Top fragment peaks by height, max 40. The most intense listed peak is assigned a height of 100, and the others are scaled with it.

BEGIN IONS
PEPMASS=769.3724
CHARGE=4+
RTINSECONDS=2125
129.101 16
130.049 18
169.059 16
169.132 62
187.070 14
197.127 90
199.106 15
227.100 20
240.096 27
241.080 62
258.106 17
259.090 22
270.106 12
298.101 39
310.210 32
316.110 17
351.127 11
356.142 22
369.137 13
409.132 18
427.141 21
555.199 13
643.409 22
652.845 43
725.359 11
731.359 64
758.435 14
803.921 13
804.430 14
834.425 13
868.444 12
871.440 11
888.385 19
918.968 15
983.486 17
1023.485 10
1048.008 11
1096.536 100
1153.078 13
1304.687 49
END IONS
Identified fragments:
* 643.409 = y6+
* 758.435 = y7+
* 1304.687 = y13+
* 652.845 = y13++
* 803.921 = y16++
* 868.444 = y17++
* 918.968 = y18++
* 983.486 = y19++
* 1048.008 = y20++
* 1096.536 = y21++
* 731.359 = y21+++
* 1153.078 = y22++
* 834.425 = y24+++
* 187.070 = b2+
* 316.110 = b3+
* 129.101 = y1-H2O+
* 169.059 = b2-H2O+
* 298.101 = b3-H2O+
* 427.141 = b4-H2O+
* 555.199 = b5-H2O+
* 169.132 = int(PV-CO)
* 197.127 = int(PV)
* 199.106 = int(PE-CO)
* 227.100 = int(PE)
* 240.096 = int(EQ-H2O)
* 241.080 = int(EE-H2O)
* 258.106 = int(EQ)
* 259.090 = int(EE)
* 310.210 = int(PVL)
* 356.142 = int(PEE)
Ranking:
  EGEEQPVLPEETESSKPGPSAHDLAAQLK isolated at M+1 - 90%
Molecular formula: C131H209N35O50; Source protein: E3 ubiquitin-protein ligase UBR5 (UBR5, O95071); Location: 2121-2149; Species: Homo sapiens; Stretches of unproven order: E1-G2, E4-Q5, P6-V7, S14-K16, P17-H22, L24-K29

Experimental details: The sample originates from Homo sapiens. Protein cleavage by trypsin. Spectra were acquired by HCD fragmentation.